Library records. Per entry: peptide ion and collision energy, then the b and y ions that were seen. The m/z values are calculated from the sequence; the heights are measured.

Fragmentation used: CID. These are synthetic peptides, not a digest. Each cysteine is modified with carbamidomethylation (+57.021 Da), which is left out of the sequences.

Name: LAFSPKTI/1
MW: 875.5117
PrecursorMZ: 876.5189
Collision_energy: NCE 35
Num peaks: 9
361.245 5 y3
419.229 5 b4
458.297 69 y4
516.282 5 b5
545.329 17 y5
644.377 20 b6
692.398 15 y6
745.424 100 b7
763.435 15 y7

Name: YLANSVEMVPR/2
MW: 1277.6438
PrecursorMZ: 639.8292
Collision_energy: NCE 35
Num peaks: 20
272.172 69 y2
277.155 34 b2
348.192 11 b3
371.240 29 y3
462.235 10 b4
466.237 2 y8++
502.281 39 y4
549.267 12 b5
558.298 6 y10++
631.323 96 y5
648.335 3 b6
730.392 39 y6
777.378 6 b7
817.424 37 y7
908.418 9 b8
931.467 45 y8
1002.504 100 y9
1007.487 40 b9
1104.539 5 b10
1115.588 1 y10

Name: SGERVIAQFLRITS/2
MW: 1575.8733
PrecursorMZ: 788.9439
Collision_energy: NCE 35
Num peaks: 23
274.103 1 b3
421.230 1 b8++
430.204 14 b4
476.283 7 y4
494.764 5 b9++
529.273 7 b5
551.306 2 b10++
589.367 7 y5
629.357 37 b11++
642.357 18 b6
652.396 61 y11++
685.899 9 b12++
713.394 15 b7
716.917 5 y12++
736.435 100 y6
745.428 71 y13++
841.453 23 b8
864.494 11 y7
935.531 36 y8
988.521 17 b9
1048.615 31 y9
1101.605 15 b10
1147.683 24 y10

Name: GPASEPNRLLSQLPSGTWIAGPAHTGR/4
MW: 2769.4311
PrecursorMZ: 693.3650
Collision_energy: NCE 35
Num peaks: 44
226.119 1 b3
319.672 1 y6++
333.188 2 y3
348.183 2 y7++
383.701 1 y8++
440.243 2 y9++
442.193 5 b5
461.741 2 b9++
470.247 18 y4
507.604 3 y15+++
518.283 6 b10++
539.246 2 b6
541.284 1 y5
561.799 3 b11++
579.301 3 y17+++
612.318 4 y12++
616.995 10 y18+++
625.828 11 b12++
638.337 8 y6
655.834 2 y13++
682.370 32 b13++
704.360 100 y14++
706.724 3 y20+++
730.896 1 b14++
760.902 15 y15++
766.395 15 y8
777.089 50 y22+++
809.390 2 b8
820.103 10 y23+++
824.931 7 y16++
849.114 17 y24+++
853.447 1 b17++
868.447 22 y17++
872.793 13 y25+++
879.480 5 y9
922.474 2 b9
924.989 2 y18++
946.487 4 b18++
1035.558 4 b10
1065.559 2 y10
1067.058 2 b21++
1122.590 1 b11
1250.649 1 b12
1363.733 3 b13

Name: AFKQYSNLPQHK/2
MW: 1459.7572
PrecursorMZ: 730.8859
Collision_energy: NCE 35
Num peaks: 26
284.172 9 y2
347.208 7 b3
363.184 7 b6++
412.230 2 y3
420.206 3 b7++
475.266 31 b4
509.283 100 y4
525.274 1 b9++
557.786 4 y9++
589.304 3 b10++
621.833 43 y10++
622.367 45 y5
638.330 16 b5
657.833 31 b11++
695.367 15 y11++
725.362 1 b6
736.410 3 y6
823.442 50 y7
839.405 7 b7
952.489 52 b8
986.505 70 y8
1049.542 2 b9
1114.564 42 y9
1177.600 12 b10
1242.659 3 y10
1314.659 9 b11

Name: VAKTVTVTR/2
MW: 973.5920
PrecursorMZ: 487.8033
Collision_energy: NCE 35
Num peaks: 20
171.113 3 b2
175.119 3 y1
200.631 7 b4++
276.167 4 y2
299.208 12 b3
300.689 2 b6++
338.703 4 y6++
375.235 6 y3
400.255 19 b4
402.751 90 y7++
438.269 32 y8++
476.283 30 y4
499.324 6 b5
575.351 50 y5
600.372 3 b6
676.399 100 y6
699.440 1 b7
800.488 1 b8
804.494 14 y7
875.531 2 y8

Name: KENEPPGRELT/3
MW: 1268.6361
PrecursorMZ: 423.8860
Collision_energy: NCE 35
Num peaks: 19
251.119 1 b4++
258.145 1 b2
299.645 20 b5++
336.687 23 y6++
348.172 4 b6++
362.192 2 y3
372.188 3 b3
376.682 9 b7++
385.214 64 y7++
449.735 1 y8++
454.733 2 b8++
501.230 61 b4
518.293 2 y4
519.254 11 b9++
571.278 3 y10++
575.315 100 y5
598.283 15 b5
672.367 47 y6
769.420 2 y7

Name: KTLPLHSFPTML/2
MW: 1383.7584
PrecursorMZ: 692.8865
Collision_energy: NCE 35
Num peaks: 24
230.150 2 b2
263.142 12 y2
343.234 10 b3
364.190 3 y3
440.287 2 b4
461.243 70 y4
462.769 15 b8++
511.295 7 b9++
521.773 4 y9++
553.371 25 b5
561.819 37 b10++
578.315 3 y10++
608.311 19 y5
627.339 100 b11++
777.462 14 b7
832.402 21 y7
924.530 82 b8
945.486 3 y8
1021.583 3 b9
1042.539 55 y9
1122.631 16 b10
1155.623 13 y10
1253.671 2 b11
1256.671 18 y11

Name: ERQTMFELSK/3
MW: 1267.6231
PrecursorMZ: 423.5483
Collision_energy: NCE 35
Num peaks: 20
147.113 5 y1
234.145 4 y2
238.639 1 y4++
258.132 2 b4++
286.151 17 b2
312.174 37 y5++
323.652 23 b5++
347.229 11 y3
377.694 4 y6++
397.187 9 b6++
414.210 38 b3
461.708 1 b7++
476.271 22 y4
515.257 10 b4
518.250 2 b8++
561.766 4 b9++
570.298 2 y9++
623.340 100 y5
646.298 19 b5
754.380 5 y6

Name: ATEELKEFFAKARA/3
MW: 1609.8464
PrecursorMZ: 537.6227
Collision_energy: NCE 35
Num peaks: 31
173.092 6 b2
223.148 4 y4++
246.156 2 y2
258.666 5 y5++
302.135 2 b3
317.193 8 y3
332.200 8 y6++
401.203 4 b7++
405.735 36 y7++
431.177 14 b4
445.288 25 y4
470.256 15 y8++
474.737 46 b8++
516.325 41 y5
544.261 2 b5
548.271 3 b9++
590.846 27 y10++
647.838 9 b11++
655.367 38 y11++
663.394 9 y6
672.356 5 b6
683.356 3 b12++
719.888 100 y12++
761.407 3 b13++
770.412 14 y13++
801.399 11 b7
810.462 5 y7
939.505 5 y8
948.467 4 b8
1095.536 2 b9
1166.573 1 b10

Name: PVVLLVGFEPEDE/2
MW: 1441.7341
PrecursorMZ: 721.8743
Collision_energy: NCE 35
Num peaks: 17
263.087 1 y2
296.197 3 b3
409.281 5 b4
489.183 30 y4
522.365 18 b5
618.225 30 y5
621.433 88 b6
678.455 6 b7
765.294 2 y6
822.315 100 y7
825.523 31 b8
921.384 16 y8
954.566 32 b9
1034.468 3 y9
1147.552 2 y10
1180.661 2 b11
1295.688 1 b12

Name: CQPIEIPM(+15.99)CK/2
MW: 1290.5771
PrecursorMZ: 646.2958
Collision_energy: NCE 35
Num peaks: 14
289.096 28 b2
386.149 1 b3
453.725 2 y7++
454.179 2 y3
499.233 7 b4
502.251 10 y8++
551.232 32 y4
628.276 17 b5
664.316 12 y5
741.360 18 b6
793.358 13 y6
906.442 2 y7
985.448 1 b8
1003.495 100 y8

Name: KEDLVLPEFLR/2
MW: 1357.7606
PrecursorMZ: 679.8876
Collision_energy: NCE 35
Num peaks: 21
258.145 6 b2
288.203 2 y2
349.708 4 b6++
373.172 10 b3
435.271 8 y3
486.256 7 b4
551.319 2 y9++
564.314 2 y4
585.324 23 b5
615.840 2 y10++
661.367 100 y5
698.408 25 b6
774.451 68 y6
795.461 1 b7
873.519 35 y7
924.504 6 b8
986.603 24 y8
1071.572 1 b9
1101.630 23 y9
1184.656 3 b10
1230.673 22 y10